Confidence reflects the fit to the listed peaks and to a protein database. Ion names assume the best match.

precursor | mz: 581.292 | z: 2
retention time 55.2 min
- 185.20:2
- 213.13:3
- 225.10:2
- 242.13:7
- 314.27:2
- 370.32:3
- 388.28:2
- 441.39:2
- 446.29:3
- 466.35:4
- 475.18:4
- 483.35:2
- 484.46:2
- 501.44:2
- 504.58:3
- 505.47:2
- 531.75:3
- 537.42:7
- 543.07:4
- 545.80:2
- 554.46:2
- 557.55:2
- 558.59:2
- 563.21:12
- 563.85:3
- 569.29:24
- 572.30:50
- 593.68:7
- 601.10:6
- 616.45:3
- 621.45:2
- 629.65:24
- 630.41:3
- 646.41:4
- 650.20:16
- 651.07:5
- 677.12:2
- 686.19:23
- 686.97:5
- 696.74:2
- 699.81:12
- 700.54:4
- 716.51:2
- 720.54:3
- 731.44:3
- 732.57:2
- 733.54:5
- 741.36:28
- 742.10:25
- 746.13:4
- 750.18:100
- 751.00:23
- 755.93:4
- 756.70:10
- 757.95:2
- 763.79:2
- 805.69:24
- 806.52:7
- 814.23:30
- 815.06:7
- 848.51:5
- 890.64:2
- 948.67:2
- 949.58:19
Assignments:
| m/z | ion |
|---|---|
| 446.29 | y3 |
| 646.41 | y5 |
| 733.54 | y6 |
| 848.51 | y7 |
| 949.58 | y8 |
| 213.13 | b2 |
| 314.27 | b3 |
| 569.29 | b6-H2O |
| 572.30 | parent-H2O^2+ |
Putative peptide: VLTDSAEFNR[+10.0083] - secure
Modified residues: a heavy SILAC label on R10 | Chemical formula: C43[13C]6H78N10[15N]4O18 | Monoisotopic mass: 1160.5701 Da | Share of listed intensity explained: 20% | Order not fixed by the main ion series: V1-L2, A6-E7, F8-R10

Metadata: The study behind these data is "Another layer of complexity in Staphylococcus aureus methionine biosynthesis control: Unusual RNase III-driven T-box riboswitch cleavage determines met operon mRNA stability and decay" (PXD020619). Species sampled: Staphylococcus aureus subsp. aureus str. Newman. Digestion protease: trypsin. Fragmentation = CID. Low-resolution MS/MS; allow 0.5 m/z on fragment masses.